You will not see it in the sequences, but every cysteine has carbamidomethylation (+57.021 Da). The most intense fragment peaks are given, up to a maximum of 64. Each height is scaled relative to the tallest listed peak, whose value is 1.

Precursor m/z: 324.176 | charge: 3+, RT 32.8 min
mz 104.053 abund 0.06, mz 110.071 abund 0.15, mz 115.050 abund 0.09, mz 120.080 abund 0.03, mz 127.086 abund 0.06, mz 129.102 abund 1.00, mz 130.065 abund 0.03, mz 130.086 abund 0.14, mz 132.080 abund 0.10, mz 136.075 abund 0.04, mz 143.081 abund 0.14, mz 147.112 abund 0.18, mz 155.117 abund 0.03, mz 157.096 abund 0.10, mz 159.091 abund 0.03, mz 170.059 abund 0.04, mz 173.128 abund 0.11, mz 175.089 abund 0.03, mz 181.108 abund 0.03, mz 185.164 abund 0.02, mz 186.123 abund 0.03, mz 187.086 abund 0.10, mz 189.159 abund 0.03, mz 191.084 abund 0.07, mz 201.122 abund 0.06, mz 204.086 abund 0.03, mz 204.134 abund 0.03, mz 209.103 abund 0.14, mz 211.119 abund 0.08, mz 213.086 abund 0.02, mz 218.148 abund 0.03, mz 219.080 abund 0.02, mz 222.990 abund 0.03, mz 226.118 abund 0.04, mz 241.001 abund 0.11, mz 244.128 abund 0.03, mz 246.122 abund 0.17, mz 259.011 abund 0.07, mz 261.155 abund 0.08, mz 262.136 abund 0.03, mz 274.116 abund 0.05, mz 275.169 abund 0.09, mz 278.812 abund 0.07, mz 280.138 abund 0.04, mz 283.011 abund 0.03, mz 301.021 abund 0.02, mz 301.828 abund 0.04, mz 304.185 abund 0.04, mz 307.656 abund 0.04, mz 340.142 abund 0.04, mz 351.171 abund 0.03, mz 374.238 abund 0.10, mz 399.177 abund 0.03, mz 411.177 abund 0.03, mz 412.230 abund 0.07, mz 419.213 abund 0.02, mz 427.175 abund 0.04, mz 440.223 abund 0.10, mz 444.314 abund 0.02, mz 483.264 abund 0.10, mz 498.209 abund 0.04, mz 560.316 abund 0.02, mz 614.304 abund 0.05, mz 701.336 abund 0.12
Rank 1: GVLSMAHAGK
Confidence: 0.99
Calculated mass: 969.5066 Da; Share of listed intensity explained: 57%; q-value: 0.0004; Neutral mass: 969.506 Da
Peak annotations:
mz 104.053 abund 0.06 = imm M, mz 110.071 abund 0.15 = imm H, mz 115.050 abund 0.09 = none, mz 120.080 abund 0.03 = none, mz 127.086 abund 0.06 = none, mz 129.102 abund 1.00 = a(2), mz 130.065 abund 0.03 = none, mz 130.086 abund 0.14 = y(1)-NH3, mz 132.080 abund 0.10 = none, mz 136.075 abund 0.04 = none, mz 143.081 abund 0.14 = none, mz 147.112 abund 0.18 = y(1), mz 155.117 abund 0.03 = none, mz 157.096 abund 0.10 = b(2), mz 159.091 abund 0.03 = none, mz 170.059 abund 0.04 = none, mz 173.128 abund 0.11 = internal-LS-CO, mz 175.089 abund 0.03 = none, mz 181.108 abund 0.03 = internal-AH-CO, mz 185.164 abund 0.02 = none, mz 186.123 abund 0.03 = y(2)-H2O, mz 187.086 abund 0.10 = none, mz 189.159 abund 0.03 = none, mz 191.084 abund 0.07 = internal-SM-CO, mz 201.122 abund 0.06 = internal-LS, mz 204.086 abund 0.03 = none, mz 204.134 abund 0.03 = y(2), mz 209.103 abund 0.14 = internal-AH, mz 211.119 abund 0.08 = none, mz 213.086 abund 0.02 = none, mz 218.148 abund 0.03 = none, mz 219.080 abund 0.02 = internal-SM, mz 222.990 abund 0.03 = none, mz 226.118 abund 0.04 = none, mz 241.001 abund 0.11 = none, mz 244.128 abund 0.03 = none, mz 246.122 abund 0.17 = none, mz 259.011 abund 0.07 = none, mz 261.155 abund 0.08 = none, mz 262.136 abund 0.03 = none, mz 274.116 abund 0.05 = none, mz 275.169 abund 0.09 = y(3), mz 278.812 abund 0.07 = none, mz 280.138 abund 0.04 = internal-AHA, mz 283.011 abund 0.03 = none, mz 301.021 abund 0.02 = none, mz 301.828 abund 0.04 = none, mz 304.185 abund 0.04 = none, mz 307.656 abund 0.04 = y(6)^2, mz 340.142 abund 0.04 = internal-MAH, mz 351.171 abund 0.03 = y(7)^2, mz 374.238 abund 0.10 = none, mz 399.177 abund 0.03 = none, mz 411.177 abund 0.03 = internal-MAHA, mz 412.230 abund 0.07 = y(4), mz 419.213 abund 0.02 = none, mz 427.175 abund 0.04 = internal-SMAH, mz 440.223 abund 0.10 = none, mz 444.314 abund 0.02 = none, mz 483.264 abund 0.10 = y(5), mz 498.209 abund 0.04 = none, mz 560.316 abund 0.02 = none, mz 614.304 abund 0.05 = y(6), mz 701.336 abund 0.12 = y(7)

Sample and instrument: Proteolytic enzyme: trypsin. Spectra were acquired by HCD fragmentation; the instrument was Q Exactive.